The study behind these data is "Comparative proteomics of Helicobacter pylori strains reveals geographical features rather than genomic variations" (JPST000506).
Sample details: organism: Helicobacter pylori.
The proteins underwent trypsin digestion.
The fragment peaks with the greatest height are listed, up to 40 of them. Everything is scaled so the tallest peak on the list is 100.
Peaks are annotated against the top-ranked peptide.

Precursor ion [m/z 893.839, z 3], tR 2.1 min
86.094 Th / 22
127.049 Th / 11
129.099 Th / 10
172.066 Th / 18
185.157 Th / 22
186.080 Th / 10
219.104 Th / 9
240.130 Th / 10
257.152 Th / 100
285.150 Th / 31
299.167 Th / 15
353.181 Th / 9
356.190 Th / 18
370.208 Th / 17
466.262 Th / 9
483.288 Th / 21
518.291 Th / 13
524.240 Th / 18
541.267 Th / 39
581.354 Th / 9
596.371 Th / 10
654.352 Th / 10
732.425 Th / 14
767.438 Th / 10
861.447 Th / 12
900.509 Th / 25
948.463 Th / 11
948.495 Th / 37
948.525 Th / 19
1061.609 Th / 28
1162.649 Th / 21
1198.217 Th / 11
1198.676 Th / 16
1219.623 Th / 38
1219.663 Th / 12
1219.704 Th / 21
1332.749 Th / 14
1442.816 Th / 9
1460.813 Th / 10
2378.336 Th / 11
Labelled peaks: y4+ (518.291), y6+ +TL (732.425), y7+ +E (861.447), y8+ +S (948.495), y9+ +I (1061.609), y10+ +T (1162.649), y11+ +G (1219.663), y12+ +I (1332.749), y16++ (900.509), y22++ (1198.217), b1+ +[+57.0215]-N (172.066), b2+ +I (285.150), b3+ +A (356.190), b5+ +NA (541.267), b6+ +I (654.352), b7+ +L (767.438), b11+ (1219.704), b13+ +QI (1460.813), y17-NH3++ (948.525), y22-NH3+ (2378.336), b5-NH3+ (524.240), b13-H2O+ (1442.816), a2+ (257.152), internal IAN (299.167), internal IANA (370.208), imm L/I (86.094)
Candidate: [+57.0215]-NIANAILIKPNQIGTISETLETIR
Est. probability: 0.90
Modified residues: carbamidomethylation on the N-terminus
Matched intensity: 74%
Bonds covered: 16 of 23
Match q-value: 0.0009